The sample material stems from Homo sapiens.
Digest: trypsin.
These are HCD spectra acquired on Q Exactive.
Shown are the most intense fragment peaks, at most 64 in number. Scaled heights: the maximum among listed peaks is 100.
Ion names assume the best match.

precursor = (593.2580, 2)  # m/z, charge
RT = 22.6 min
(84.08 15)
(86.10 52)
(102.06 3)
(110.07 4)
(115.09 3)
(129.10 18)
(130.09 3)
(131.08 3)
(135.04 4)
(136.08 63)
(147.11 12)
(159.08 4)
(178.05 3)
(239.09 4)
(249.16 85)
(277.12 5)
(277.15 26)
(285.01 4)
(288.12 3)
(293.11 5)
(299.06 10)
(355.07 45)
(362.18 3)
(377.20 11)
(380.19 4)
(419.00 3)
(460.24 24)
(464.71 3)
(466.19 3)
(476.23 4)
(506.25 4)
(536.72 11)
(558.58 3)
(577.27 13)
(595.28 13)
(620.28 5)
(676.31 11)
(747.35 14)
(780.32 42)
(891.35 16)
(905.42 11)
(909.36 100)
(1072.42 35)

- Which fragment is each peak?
  y1+ +K 147.11, y3+ +TE 377.20, y4+ +E 506.25, y5+ +N 620.28, y6+ +C[+57.0215] 780.32, y7+ +E 909.36, y8+ +Y 1072.42, y8++ 536.72, b2+ +LY 277.15, y1-H2O+ 129.10, y1-NH3+ 130.09, y7-H2O+ 891.35, a2+ 249.16, YE internal 293.11, imm. K-NH3 84.08, imm. L/I 86.10, imm. E 102.06, imm. Y 136.08

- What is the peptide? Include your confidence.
  #1 LYEC[+57.0215]NETEK, probability 0.99